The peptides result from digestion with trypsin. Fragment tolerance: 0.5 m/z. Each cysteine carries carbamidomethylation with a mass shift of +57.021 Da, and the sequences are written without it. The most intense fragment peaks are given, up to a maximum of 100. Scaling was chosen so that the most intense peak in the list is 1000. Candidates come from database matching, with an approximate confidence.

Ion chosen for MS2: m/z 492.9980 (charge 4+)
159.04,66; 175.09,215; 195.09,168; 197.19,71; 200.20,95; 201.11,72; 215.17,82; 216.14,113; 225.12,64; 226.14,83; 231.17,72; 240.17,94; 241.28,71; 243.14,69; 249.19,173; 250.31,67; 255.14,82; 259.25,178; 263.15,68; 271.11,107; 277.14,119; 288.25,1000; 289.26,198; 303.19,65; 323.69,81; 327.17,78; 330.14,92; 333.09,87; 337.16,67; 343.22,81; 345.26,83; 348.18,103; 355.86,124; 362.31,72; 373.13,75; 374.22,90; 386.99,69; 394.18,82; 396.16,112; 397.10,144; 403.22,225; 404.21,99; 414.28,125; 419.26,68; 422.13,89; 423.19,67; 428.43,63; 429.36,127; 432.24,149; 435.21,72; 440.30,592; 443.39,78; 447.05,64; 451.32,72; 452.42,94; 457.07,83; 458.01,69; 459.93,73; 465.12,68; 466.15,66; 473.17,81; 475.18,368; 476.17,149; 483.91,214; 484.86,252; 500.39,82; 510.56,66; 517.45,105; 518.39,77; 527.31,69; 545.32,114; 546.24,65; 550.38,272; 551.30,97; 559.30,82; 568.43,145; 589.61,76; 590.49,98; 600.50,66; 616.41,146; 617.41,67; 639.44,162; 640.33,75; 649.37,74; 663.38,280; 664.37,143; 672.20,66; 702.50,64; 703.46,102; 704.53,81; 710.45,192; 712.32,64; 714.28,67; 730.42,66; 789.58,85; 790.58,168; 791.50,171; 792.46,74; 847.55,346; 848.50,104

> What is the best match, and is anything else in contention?
SSKELEDM(+15.99)NQKLFDLR 99%

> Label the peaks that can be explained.
y2 288.25
y5 663.38
y4 550.38
y3 403.22
y1 or b2 175.09
b12(2+) 710.45
y6 791.50
b4 432.24
y5 isotope 664.37
b5 545.32
y4 isotope 551.30
y6 isotope 792.46
b5-H2O 527.31
b3 303.19

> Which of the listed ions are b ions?
b3, b4, b5 and b12.

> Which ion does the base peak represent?
m/z 288.25 is assigned as y2, that is, the last 2 residues (LR), charge 1+.